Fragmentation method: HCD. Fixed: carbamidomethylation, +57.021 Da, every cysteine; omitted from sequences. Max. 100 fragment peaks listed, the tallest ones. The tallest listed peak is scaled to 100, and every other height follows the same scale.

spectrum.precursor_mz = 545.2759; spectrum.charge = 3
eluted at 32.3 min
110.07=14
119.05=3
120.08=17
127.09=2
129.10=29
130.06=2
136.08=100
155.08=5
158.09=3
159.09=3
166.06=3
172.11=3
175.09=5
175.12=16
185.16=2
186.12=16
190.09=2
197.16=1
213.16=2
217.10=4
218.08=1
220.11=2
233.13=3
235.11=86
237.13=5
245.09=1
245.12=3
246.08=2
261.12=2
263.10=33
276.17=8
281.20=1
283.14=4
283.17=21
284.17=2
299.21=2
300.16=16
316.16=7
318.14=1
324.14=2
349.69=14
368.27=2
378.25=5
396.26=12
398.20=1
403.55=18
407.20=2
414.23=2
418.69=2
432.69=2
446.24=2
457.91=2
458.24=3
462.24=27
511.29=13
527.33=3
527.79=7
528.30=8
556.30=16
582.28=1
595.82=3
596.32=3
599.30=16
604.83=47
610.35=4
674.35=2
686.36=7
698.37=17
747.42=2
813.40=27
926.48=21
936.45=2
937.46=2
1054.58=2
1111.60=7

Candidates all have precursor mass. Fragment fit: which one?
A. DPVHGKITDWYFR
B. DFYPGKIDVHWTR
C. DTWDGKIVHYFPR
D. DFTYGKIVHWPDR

B = DFYPGKIDVHWTR.

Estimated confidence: 0.99
Explained peaks: y1 +R at 175.12 | y2 +T at 276.17 | y3 +W at 462.24 | y4 +H at 599.30 | y4++ at 300.16 | y5 +V at 698.37 | y5++ at 349.69 | y6 +D at 813.40 | y6++ at 407.20 | y7 +I at 926.48 | y8 +K at 1054.58 | y8++ at 527.79 | y9 +G at 1111.60 | y9++ at 556.30 | y10++ +P at 604.83 | y10+++ at 403.55 | y11++ +Y at 686.36 | y11+++ at 457.91 | b2 +DF at 263.10 | b8 at 936.45 | y1-NH3 at 158.09 | y4-NH3 at 582.28 | y10-H2O++ at 595.82 | b2-H2O at 245.09 | a2 at 235.11 | internal-PG-CO at 127.09 | internal-PG at 155.08 | internal-GK at 186.12 | internal-YP-CO at 233.13 | internal-VH at 237.13 | internal-YP at 261.12 | internal-PGK at 283.17 | internal-GKI at 299.21 | internal-YPG at 318.14 | internal-HW at 324.14 | internal-PGKI at 396.26 | internal-GKID at 414.23 | internal-YPGK at 446.24 | internal-PGKID at 511.29 | internal-PGKIDV at 610.35 | immonium H at 110.07 | immonium F at 120.08 | immonium Y at 136.08 | immonium W at 159.09 | y11+++ 13C at 458.24 | y8++ 13C at 528.30 | y10-H2O++ 13C at 596.32 | b8 13C at 937.46